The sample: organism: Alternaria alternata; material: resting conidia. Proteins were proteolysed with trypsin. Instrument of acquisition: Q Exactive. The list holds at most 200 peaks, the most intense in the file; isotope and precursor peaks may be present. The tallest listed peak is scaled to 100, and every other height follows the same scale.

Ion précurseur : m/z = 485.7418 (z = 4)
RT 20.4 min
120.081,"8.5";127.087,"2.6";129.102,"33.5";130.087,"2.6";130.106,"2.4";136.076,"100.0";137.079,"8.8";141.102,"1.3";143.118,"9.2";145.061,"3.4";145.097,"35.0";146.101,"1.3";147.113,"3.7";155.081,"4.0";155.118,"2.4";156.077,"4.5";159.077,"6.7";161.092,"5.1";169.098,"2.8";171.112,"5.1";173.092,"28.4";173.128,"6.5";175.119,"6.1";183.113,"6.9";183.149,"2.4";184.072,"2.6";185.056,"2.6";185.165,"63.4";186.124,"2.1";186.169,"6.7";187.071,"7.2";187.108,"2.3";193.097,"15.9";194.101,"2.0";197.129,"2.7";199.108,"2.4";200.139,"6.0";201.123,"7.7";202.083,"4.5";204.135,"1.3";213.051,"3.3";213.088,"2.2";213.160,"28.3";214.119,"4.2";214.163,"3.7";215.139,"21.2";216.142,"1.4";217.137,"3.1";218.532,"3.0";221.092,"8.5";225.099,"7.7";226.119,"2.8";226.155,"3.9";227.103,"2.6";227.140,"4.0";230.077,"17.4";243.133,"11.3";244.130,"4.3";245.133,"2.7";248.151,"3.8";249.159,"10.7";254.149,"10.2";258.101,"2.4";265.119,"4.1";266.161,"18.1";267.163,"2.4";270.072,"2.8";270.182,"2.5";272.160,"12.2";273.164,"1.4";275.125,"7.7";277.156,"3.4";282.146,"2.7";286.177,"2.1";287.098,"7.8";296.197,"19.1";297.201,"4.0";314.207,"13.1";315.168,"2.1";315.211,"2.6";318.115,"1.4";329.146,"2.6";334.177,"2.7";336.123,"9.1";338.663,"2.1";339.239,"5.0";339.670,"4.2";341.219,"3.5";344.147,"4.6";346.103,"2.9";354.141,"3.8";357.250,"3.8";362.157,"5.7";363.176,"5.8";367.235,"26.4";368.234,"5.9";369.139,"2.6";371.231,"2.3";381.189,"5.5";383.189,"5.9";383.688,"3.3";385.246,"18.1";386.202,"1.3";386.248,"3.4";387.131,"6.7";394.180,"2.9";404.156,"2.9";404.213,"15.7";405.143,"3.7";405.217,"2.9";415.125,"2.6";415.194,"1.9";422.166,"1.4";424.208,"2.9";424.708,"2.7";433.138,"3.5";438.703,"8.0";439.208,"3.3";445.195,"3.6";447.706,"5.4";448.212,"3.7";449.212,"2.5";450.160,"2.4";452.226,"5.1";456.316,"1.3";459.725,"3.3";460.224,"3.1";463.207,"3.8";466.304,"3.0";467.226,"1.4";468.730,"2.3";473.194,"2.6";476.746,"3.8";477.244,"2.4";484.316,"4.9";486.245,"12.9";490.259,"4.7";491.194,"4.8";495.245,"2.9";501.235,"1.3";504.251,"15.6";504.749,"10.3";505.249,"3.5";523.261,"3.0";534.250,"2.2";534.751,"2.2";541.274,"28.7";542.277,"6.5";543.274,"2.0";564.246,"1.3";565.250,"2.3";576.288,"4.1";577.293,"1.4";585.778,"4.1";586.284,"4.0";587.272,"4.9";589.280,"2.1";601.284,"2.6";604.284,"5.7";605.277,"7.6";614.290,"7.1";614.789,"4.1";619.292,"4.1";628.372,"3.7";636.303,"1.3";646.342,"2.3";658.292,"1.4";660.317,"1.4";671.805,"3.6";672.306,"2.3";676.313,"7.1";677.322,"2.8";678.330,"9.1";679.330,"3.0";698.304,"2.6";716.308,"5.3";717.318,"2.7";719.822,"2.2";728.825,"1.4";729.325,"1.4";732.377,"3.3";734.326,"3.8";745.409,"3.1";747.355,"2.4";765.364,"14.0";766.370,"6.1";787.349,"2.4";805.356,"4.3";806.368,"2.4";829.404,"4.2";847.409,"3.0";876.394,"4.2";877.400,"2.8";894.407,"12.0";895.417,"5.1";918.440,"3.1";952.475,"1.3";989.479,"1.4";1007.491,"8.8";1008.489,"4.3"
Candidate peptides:
1. LVTAVNDGYLESHHKDAA, probability 99%
PTMs: none | Mass error: -2.8 ppm | Backbone bonds with an ion: 14 of 17 | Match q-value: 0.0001 | Source protein: 60S ribosomal protein L8 (AA0117_g6787, A0A177D7N9) | Specificity: one end was not made by the enzyme
Annotation: immonium Y 136.08, immonium Y M+1 137.08, int. AV-CO 143.12, int. TA-CO 145.10, int. TA-CO M+1 146.10, int. TA-H2O 155.08, int. DA-CO 159.08, y2 161.09, int. AV 171.11, int. TA 173.09, int. VT-CO 173.13, int. VT-H2O 183.11, a2 185.17, int. VN-CO 186.12, a2 M+1 186.17, int. DA 187.07, int. GY-CO 193.10, int. GY-CO M+1 194.10, int. VT 201.12, int. ND-CO 202.08, b2 213.16, int. VN 214.12, b2 M+1 214.16, int. LE-CO 215.14, int. LE-CO M+1 216.14, int. GY 221.09, int. SH 225.10, int. ND 230.08, int. LE 243.13, int. KD 244.13, int. YL-CO 249.16, int. VTA-H2O 254.15, int. HK 266.16, int. HK M+1 267.16, int. VTA 272.16, int. VTA M+1 273.16, int. HH 275.13, int. YL 277.16, int. NDG 287.10, b3-H2O 296.20, b3-H2O M+1 297.20, b3 314.21, int. KDA 315.17, b3 M+1 315.21, int. VND 329.15, int. GYL 334.18, y6²⁺ 339.67, int. SHH-H2O 344.15, int. ESH 354.14, a4 357.25, int. SHH 362.16, b4-H2O 367.24, b4-H2O M+1 368.23, int. VTAV 371.23, int. HKD 381.19, y7²⁺ 383.19, y7²⁺ M+1 383.69, b4 385.25, y4-H2O 386.20, b4 M+1 386.25, y4 404.21, y4 M+1 405.22, y8-H2O²⁺ 438.70, y8-H2O²⁺ M+1 439.21, y8²⁺ 447.71, y8²⁺ M+1 448.21, int. NDGY 450.16, int. HKDA 452.23, b5-H2O 466.30, int. LESH 467.23, y9-H2O²⁺ 495.25, y9²⁺ 504.25, y9²⁺ M+1 504.75, y9²⁺ M+2 505.25, y5-H2O 523.26, y5 541.27, y5 M+1 542.28, y10²⁺ 585.78, y10²⁺ M+1 586.28, y11²⁺ 614.29, y11²⁺ M+1 614.79, y6-H2O 660.32, y12²⁺ 671.81, y12²⁺ M+1 672.31, y6 678.33, y6 M+1 679.33, y13-H2O²⁺ 719.82, y13²⁺ 728.83, y13²⁺ M+1 729.33, y7-H2O 747.36, y7 765.36, y7 M+1 766.37, y15-NH3²⁺ 805.36, y8-H2O 876.39, y8-H2O M+1 877.40, y8 894.41, y8 M+1 895.42, y9-H2O 989.48, y9 1007.49, y9 M+1 1008.49